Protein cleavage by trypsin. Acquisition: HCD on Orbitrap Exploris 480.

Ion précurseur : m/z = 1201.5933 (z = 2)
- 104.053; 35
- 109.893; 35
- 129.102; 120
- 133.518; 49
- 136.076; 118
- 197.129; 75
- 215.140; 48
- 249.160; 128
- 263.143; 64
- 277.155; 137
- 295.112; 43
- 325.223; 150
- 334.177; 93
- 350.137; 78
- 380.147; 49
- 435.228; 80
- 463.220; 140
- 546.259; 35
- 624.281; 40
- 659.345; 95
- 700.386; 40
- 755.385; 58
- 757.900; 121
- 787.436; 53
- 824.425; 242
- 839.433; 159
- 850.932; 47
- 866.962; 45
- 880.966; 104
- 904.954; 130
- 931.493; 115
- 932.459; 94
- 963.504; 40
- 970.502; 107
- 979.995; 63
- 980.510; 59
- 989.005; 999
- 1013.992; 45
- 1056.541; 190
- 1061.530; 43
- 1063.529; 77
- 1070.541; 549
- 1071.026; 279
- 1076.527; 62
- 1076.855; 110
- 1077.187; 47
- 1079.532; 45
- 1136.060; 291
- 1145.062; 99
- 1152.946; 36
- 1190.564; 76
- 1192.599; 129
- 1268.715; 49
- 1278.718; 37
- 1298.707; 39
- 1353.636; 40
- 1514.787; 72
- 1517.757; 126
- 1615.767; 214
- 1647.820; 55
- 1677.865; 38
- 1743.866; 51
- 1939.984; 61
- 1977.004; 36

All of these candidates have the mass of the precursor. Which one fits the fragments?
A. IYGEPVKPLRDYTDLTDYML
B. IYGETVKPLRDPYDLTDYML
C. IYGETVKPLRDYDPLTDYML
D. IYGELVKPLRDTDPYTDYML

A

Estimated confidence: fairly confident, 90%
Peak assignments:
- imm M, 104.053
- imm Y, 136.076
- int. PV, 197.129
- int. LT, 215.140
- a2, 249.160
- y2, 263.143
- b2, 277.155
- int. YM, 295.112
- int. PVK, 325.223
- b3, 334.177
- int. YGE, 350.137
- int. DYT, 380.147
- a4, 435.228
- b4, 463.220
- b6, 659.345
- b13-H2O(2+), 757.900
- b7, 787.436
- b14(2+), 824.425
- b15(2+), 880.966
- b16(2+), 931.493
- y16(2+), 970.502
- b17-H2O(2+), 979.995
- b17(2+), 989.005
- b18-H2O(2+), 1061.530
- y18(2+), 1063.529
- b18(2+), 1070.541
- b19(2+), 1136.060
- y19(2+), 1145.062
- precursor-H2O(2+), 1192.599
- b11, 1268.715
- y13, 1615.767
- y14, 1743.866
- y16, 1939.984
- b17, 1977.004